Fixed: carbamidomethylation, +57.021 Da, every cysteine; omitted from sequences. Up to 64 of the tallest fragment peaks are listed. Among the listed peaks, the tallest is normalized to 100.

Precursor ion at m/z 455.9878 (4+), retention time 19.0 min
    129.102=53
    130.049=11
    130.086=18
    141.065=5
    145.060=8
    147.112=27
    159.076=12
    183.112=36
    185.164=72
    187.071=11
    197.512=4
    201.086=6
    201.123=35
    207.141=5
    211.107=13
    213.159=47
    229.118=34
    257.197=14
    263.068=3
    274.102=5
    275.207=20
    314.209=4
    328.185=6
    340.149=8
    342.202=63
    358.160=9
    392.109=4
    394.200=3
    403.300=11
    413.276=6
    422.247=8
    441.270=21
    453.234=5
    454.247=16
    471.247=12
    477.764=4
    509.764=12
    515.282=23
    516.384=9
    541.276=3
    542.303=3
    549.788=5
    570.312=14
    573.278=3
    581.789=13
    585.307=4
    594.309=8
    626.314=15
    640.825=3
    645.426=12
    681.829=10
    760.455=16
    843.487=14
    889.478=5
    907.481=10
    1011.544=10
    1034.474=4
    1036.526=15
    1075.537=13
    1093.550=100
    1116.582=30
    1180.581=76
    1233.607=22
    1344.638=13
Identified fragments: y1 at 147.112 | y2 at 275.207 | y3 at 403.300 | y4 at 516.384 | y5 at 645.426 | y6 at 760.455 | y7 at 907.481 | y7++ at 454.247 | y8 at 1036.526 | y9 at 1093.550 | y10 at 1180.581 | y10+++ at 394.200 | y11++ at 626.314 | b2 at 213.159 | b3 at 342.202 | b4 at 441.270 | b5 at 570.312 | y1-H2O at 129.102 | y1-NH3 at 130.086 | y2-H2O at 257.197 | y7-CH4SO at 843.487 | y7-H2O at 889.478 | y7-CH4SO++ at 422.247 | y8-H2O++ at 509.764 | y9-H2O at 1075.537 | y10-CH4SO at 1116.582 | y10-H2O++ at 581.789 | y11-H2O at 1233.607 | y12-H2O++ at 681.829 | a2 at 185.164 | a3 at 314.209 | a4 at 413.276 | internal AS-H2O at 141.065 | internal SG at 145.060 | internal AS at 159.076 | internal GE at 187.071 | internal EA at 201.086 | internal VE-CO at 201.123 | internal VE-H2O at 211.107 | internal VE at 229.118 | internal M(ox)D at 263.068 | internal SGE at 274.102 | internal VEV at 328.185 | internal EVE-H2O at 340.149 | internal EVE at 358.160 | internal EM(ox)D at 392.109
Putative IDs: {"LVEVEASGEM(ox)DELKKK": "99%"}
Calculated monoisotopic mass: 1819.9237 Da
Precursor error: -0.9 ppm
Share of listed intensity explained: 86%
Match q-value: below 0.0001
Protein match: histidine kinase (SMACR_00616, A0A8S8ZHC5)
Protein's organism: Sordaria macrospora
Measured neutral mass: 1819.922 Da
Residues the ladder does not order: L1-V2

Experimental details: Sample from Sordaria macrospora. Sample details: strain: R19027 (wild type); genotype: wild type; genome: PRJNA391581; material: mycelium; time: 7 days; medium: BMM liquid medium; method: trypsin digestion, pH 8. The protein sample was treated with trypsin for digestion.